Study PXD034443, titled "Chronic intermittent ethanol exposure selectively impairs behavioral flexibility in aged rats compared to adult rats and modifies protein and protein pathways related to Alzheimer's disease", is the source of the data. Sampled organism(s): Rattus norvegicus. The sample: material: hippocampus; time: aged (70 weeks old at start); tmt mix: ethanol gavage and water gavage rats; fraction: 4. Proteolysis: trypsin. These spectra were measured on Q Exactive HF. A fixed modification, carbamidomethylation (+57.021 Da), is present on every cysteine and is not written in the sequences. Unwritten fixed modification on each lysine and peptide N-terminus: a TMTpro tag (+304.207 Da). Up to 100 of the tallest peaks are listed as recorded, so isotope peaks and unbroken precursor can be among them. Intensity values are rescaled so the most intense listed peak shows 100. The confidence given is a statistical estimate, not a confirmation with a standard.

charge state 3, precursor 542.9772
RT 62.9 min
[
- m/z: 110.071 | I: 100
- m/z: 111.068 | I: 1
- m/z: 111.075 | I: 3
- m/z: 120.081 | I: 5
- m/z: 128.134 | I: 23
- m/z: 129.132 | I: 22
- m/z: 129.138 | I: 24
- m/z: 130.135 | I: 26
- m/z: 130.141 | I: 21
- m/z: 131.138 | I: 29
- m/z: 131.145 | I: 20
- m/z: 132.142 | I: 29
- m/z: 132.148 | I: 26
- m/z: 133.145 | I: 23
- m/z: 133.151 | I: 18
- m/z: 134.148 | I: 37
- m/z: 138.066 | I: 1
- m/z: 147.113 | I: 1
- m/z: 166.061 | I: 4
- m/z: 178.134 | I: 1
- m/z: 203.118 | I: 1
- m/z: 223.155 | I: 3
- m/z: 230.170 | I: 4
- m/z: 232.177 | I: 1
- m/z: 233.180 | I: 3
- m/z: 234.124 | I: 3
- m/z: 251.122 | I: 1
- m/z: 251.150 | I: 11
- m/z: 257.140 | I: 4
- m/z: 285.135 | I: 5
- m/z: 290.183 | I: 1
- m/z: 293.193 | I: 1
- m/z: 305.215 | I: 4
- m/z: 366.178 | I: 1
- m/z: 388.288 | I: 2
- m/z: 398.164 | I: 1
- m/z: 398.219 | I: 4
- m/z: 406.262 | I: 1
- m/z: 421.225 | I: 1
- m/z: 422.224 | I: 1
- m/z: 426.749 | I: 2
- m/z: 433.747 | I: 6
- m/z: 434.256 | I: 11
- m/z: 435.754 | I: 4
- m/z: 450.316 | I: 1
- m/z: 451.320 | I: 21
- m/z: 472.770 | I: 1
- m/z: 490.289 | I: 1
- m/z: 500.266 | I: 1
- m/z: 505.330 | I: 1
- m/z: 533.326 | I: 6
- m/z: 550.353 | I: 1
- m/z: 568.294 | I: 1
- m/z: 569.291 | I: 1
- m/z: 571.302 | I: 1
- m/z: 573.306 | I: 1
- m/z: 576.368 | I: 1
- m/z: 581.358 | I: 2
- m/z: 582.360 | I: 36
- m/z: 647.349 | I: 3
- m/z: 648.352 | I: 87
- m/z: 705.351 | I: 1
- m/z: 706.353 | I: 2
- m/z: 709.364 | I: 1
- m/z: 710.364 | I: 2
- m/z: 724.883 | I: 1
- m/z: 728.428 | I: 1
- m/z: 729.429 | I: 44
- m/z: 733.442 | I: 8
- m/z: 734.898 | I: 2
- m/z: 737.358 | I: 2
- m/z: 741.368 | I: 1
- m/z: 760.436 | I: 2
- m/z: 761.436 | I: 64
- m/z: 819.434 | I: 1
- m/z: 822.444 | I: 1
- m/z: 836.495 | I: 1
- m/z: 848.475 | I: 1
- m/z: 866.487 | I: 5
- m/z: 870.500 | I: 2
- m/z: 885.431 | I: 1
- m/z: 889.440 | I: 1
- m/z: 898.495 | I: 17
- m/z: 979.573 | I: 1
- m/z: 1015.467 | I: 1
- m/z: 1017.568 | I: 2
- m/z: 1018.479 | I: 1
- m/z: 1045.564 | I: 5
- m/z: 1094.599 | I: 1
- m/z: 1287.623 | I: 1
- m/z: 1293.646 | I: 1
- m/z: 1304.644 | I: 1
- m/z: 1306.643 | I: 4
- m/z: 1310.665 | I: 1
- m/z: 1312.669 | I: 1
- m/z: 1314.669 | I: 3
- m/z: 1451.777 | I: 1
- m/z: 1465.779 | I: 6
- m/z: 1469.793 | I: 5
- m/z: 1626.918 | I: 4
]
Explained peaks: 451.320 -> y1 +K, 582.360 -> y2 +M, 729.429 -> y3 +F, 866.487 -> y4 +H, 433.747 -> y4++, 979.573 -> y5 +L, 490.289 -> y5++, 1094.599 -> y6 +D, 434.256 -> b1 +E, 533.326 -> b2 +V, 648.352 -> b3 +D, 761.436 -> b4 +L, 898.495 -> b5 +H, 1045.564 -> b6 +F, 848.475 -> y4-H2O, 406.262 -> a1, 505.330 -> a2, 733.442 -> a4, 870.500 -> a5, 1017.568 -> a6, 1626.918 -> precursor, 223.155 -> int LH-CO, 251.150 -> int LH, 257.140 -> int HF-CO, 285.135 -> int HF, 366.178 -> int DLH, 398.219 -> int LHF, 110.071 -> H immonium, 120.081 -> F immonium, 305.215 -> tag ion, 128.134 -> reporter ion, 129.132 -> reporter ion, 129.138 -> reporter ion, 130.135 -> reporter ion, 130.141 -> reporter ion, 131.138 -> reporter ion, 131.145 -> reporter ion, 132.142 -> reporter ion, 132.148 -> reporter ion, 133.145 -> reporter ion, 133.151 -> reporter ion, 134.148 -> reporter ion, 111.075 -> H immonium isotope
First choice: EVDLHFMK - 99%
Modified residues: only the fixed ones; Formula: C62[13C]14H121N13[15N]4O19S; Calculated monoisotopic mass: 1625.9096 Da; Protein: Sodium-driven chloride bicarbonate exchanger (Slc4a10, Q80ZA5); Residues: 315-322; Protein's organism: Rattus norvegicus; Measured neutral mass: 1625.910 Da